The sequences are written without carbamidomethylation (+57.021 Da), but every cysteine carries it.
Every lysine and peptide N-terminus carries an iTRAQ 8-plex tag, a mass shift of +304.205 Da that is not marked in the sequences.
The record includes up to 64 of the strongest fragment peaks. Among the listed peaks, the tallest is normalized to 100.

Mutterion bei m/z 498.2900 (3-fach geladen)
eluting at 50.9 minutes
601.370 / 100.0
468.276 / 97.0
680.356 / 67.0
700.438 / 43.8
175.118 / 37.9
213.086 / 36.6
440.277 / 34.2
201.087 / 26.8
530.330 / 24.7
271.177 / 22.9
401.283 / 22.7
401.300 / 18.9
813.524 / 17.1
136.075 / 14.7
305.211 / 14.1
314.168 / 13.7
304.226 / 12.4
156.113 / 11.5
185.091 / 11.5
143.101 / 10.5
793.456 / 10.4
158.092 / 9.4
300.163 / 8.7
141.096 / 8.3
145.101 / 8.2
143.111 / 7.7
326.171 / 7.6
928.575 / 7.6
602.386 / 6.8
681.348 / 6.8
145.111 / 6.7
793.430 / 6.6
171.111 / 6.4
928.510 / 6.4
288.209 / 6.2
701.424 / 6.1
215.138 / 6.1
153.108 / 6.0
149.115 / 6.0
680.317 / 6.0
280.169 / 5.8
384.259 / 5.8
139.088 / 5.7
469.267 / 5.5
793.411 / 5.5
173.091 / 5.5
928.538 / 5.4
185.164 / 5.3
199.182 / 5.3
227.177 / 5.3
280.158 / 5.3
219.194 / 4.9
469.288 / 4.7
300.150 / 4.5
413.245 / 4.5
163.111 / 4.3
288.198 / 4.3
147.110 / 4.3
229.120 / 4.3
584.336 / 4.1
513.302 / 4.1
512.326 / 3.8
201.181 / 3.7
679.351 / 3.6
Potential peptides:
1) YPDLVAELLR | secure
PTMs: only the fixed ones
Calculated mass: 1491.8604 Da
Mass error: -8.2 ppm
Explained intensity: 74%
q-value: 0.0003
Measured neutral mass: 1491.848 Da
Order not fixed by the main ion series: none
Fragment assignments: 136.075 (imm Y); 158.092 (y1-NH3+); 171.111 (int VA); 173.091 (int AE-CO); 175.118 (y1+); 185.091 (int PD-CO); 199.182 (int LL-CO); 201.087 (int AE); 213.086 (int PD); 227.177 (int LL); 229.120 (int DL); 271.177 (y2-NH3+); 288.198 (y2+); 305.211 (cleaved tag); 314.168 (int AEL); 326.171 (int PDL); 384.259 (y3-NH3+); 401.283 (y3+); 440.277 (a1+); 468.276 (b1+); 512.326 (y4-H2O+); 513.302 (y9++); 530.330 (y4+); 584.336 (y5-NH3+); 601.370 (y5+); 680.356 (b3+); 700.438 (y6+); 793.430 (b4+); 813.524 (y7+); 928.538 (y8+)

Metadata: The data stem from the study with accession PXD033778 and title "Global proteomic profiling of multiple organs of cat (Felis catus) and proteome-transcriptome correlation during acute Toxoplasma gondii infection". Taxonomy: Felis catus. Experimental condition: time: 7 days post-infection. Peptides were generated by digestion with trypsin. MS used: TripleTOF 5600.